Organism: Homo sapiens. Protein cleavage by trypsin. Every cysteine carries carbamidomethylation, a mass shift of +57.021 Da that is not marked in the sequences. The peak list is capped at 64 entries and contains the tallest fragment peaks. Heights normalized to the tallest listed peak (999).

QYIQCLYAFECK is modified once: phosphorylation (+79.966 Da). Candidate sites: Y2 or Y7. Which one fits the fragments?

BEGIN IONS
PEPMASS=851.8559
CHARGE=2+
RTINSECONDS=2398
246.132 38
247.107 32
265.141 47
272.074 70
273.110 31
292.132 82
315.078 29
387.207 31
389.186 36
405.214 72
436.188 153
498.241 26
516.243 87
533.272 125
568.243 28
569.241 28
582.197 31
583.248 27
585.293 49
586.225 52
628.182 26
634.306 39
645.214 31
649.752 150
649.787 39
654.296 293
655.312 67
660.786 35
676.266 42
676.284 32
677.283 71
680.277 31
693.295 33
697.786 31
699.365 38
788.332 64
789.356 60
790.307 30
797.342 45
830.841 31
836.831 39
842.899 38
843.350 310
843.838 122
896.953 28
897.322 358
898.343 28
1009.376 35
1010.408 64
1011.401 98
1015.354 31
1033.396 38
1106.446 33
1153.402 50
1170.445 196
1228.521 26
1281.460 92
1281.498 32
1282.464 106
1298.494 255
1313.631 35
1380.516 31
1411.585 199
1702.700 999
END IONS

Site = Y7; peptide = QYIQCLY[+79.9663]AFECK. Y7 fits y6 at 897.322, y9 at 1298.494 and y10 at 1411.585; the alternative, Y2, fails to.

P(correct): 99%
Fragment assignments: 292.132 is b2, 387.207 is b3-H2O, 405.214 is b3, 436.188 is y3, 516.243 is b4-NH3, 533.272 is b4, 583.248 is y4, 645.214 is internal QCLY[+79.9663], 649.752 is y9++, 654.296 is y5, 676.284 is b5-NH3, 693.295 is b5, 697.786 is y10-NH3++, 789.356 is b6-NH3, 843.350 is p-NH3++, 897.322 is y6, 1010.408 is y7, 1153.402 is y8-NH3, 1170.445 is y8, 1281.460 is y9-NH3, 1282.464 is y9-NH3 M+1, 1298.494 is y9, 1411.585 is y10, 1702.700 is p